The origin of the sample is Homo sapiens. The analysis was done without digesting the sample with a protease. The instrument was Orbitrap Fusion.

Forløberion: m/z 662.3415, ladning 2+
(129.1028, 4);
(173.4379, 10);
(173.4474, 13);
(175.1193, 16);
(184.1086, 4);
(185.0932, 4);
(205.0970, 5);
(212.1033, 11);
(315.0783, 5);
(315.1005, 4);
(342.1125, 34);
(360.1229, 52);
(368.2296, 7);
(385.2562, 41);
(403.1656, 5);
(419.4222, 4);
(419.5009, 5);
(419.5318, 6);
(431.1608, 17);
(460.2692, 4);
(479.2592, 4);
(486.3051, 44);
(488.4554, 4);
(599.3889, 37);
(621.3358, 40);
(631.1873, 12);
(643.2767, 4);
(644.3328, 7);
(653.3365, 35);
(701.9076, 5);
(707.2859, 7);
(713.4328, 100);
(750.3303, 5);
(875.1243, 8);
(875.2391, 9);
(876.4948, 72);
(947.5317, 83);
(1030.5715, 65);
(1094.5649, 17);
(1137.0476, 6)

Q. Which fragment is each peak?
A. 175.1193 is y1 | 212.1033 is b2-H2O | 360.1229 is b3-NH3 | 368.2296 is y3-NH3 | 385.2562 is y3 | 431.1608 is b4-NH3 | 486.3051 is y4 | 599.3889 is y5 | 653.3365 is precursor-H2O++ | 707.2859 is b6-H2O | 713.4328 is y6 | 876.4948 is y7 | 947.5317 is y8 | 1030.5715 is y9-CH4SO | 1094.5649 is y9

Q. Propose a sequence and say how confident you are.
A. QTM(ox)AYNITPLR
Match confidence: 99%
Next best: none found